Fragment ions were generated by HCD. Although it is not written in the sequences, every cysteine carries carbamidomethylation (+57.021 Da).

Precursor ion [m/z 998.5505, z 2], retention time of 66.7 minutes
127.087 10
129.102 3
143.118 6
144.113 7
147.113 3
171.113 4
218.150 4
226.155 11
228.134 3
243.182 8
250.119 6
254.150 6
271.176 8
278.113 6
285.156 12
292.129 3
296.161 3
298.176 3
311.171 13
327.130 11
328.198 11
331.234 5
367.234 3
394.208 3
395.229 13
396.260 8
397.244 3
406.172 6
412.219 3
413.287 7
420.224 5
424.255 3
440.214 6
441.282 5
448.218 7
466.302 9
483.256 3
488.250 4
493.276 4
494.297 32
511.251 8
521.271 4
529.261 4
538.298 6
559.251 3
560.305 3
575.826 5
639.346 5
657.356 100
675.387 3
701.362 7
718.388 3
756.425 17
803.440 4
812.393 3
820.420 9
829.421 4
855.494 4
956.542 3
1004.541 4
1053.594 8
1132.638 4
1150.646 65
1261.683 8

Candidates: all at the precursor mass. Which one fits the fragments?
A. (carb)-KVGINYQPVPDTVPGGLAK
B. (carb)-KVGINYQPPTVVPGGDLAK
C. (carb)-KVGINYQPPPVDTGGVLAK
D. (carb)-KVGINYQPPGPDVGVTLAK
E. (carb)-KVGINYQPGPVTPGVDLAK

Option B. Series b and y, matched ions: 10 for A, 15 for B, 11 for C, 11 for D and 10 for E.

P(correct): 0.95
Identified fragments: 657.356 y7; 1150.646 y12; 494.297 internal-PPTVV; 756.425 y8; 311.171 b3-NH3; 395.229 internal-PPTV; 285.156 internal-GIN; 328.198 b3; 327.130 internal-PGGD; 1053.594 y11; 271.176 b2; 243.182 a2; 1261.683 y13-NH3; 511.251 internal-PGGDLA; 144.113 a1; 413.287 a4; 701.362 b6-NH3; 448.218 internal-GINY; 254.150 b2-NH3; 143.118 internal-GI-CO; 440.214 internal-PGGDL; 406.172 internal-NYQ; 278.113 internal-NY; 538.298 b5-NH3; 250.119 internal-NY-CO; 639.346 y7-H2O; 331.234 y3; 441.282 b4; 575.826 y12 2+; 829.421 b7-NH3; 218.150 y2; 171.113 internal-GI; 855.494 y9; 1132.638 y12-H2O; 147.113 y1; 560.305 y6; 424.255 b4-NH3; 956.542 y10; 296.161 internal-PPT; 129.102 y1-H2O; 292.129 internal-YQ; 718.388 b6; 397.244 internal-PTVV; 228.134 internal-IN; 298.176 internal-PTV